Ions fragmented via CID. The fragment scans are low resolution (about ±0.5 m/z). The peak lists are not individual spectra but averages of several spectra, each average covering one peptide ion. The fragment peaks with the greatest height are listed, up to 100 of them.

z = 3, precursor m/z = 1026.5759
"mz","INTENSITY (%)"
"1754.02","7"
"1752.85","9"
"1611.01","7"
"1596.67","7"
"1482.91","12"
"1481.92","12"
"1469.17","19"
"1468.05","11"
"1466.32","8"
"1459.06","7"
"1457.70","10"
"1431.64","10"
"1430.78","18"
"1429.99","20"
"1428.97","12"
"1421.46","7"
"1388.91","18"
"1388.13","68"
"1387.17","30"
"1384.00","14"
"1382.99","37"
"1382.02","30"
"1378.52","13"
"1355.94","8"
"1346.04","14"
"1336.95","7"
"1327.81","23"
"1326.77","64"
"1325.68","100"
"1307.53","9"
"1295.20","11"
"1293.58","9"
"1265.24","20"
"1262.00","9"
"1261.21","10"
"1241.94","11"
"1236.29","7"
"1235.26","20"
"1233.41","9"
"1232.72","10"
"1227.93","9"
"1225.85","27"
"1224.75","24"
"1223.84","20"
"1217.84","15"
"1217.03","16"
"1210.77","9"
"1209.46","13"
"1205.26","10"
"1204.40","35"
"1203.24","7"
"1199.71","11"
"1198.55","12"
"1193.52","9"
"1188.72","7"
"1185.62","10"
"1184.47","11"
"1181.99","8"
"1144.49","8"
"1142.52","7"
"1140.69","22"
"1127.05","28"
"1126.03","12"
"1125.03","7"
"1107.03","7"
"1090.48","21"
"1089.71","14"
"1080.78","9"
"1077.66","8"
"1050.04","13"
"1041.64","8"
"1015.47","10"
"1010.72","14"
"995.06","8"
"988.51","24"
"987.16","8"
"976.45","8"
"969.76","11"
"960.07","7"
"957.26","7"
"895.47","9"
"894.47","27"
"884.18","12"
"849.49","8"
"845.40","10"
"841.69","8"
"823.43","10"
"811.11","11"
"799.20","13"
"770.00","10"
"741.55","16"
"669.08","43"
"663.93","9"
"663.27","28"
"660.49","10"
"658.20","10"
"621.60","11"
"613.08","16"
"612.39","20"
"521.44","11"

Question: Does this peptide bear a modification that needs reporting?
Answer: Yes. Modification list: an iTRAQ 8-plex tag on the N-terminus and an iTRAQ 8-plex tag on K22.

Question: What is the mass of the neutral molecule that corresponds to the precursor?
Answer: It is 3076.706 Da, since (m/z − 1.00728) × 3 gives that value.

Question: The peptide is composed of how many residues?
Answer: 22 residues.

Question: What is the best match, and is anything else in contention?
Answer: (itraq8)-GQGIYAFVTLLEGVPYSEELRK(itraq8)
Certainty: 99%
Also possible: none in contention

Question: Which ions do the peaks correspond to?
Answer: y(4) = 849.49 | y(8) = 1325.68 | y(10) = 1481.92 | y(10)++ = 741.55 | y(11) = 1611.01 | y(14)++ = 969.76 | b(4) = 660.49 | b(5) = 823.43 | b(6) = 894.47 | b(7) = 1041.64 | b(8) = 1140.69 | b(12) = 1596.67 | b(12)++ = 799.20 | b(14) = 1752.85 | b(6) 13C = 895.47 | y(8) 13C = 1326.77 | y(10) 13C = 1482.91 | b(14) 13C = 1754.02

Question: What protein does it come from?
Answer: Acetyl-coenzyme A synthetase, chloroplastic/glyoxysomal (ACS, B9DGD6), residues 652 to 673.

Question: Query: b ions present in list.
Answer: b4, b5, b6, b7, b8, b12 and b14.